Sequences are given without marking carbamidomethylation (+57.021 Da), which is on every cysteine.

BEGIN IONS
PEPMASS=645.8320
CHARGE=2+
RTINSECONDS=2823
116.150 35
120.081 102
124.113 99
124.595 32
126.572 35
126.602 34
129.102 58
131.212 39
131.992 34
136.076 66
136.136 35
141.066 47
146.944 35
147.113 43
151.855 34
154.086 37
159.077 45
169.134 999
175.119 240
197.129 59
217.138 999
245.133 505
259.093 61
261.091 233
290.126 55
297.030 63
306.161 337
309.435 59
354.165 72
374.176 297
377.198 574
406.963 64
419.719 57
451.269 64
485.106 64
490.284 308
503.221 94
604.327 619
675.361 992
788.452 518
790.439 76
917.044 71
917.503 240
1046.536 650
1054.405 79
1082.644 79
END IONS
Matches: {"LMEQ[Deamidated]LANLAMR": "possible", "LMEQ[Deamidated]LANIAMR": "possible"}
Leucine and isoleucine cannot be told apart here.
Observed mass: 1289.649 Da
Peak assignments, taking the likeliest candidate: 175.12 -> y1, 306.16 -> y2, 377.20 -> y3, 490.28 -> y4, 604.33 -> y5, 675.36 -> y6, 788.45 -> y7, 1046.54 -> y9, 245.13 -> b2, 374.18 -> b3, 503.22 -> b4, 217.14 -> a2, 259.09 -> int. EQ[Deamidated], 261.09 -> int. ME

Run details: Origin (species): Homo sapiens. The proteins had been digested by trypsin. For these spectra the fragmentation method was HCD.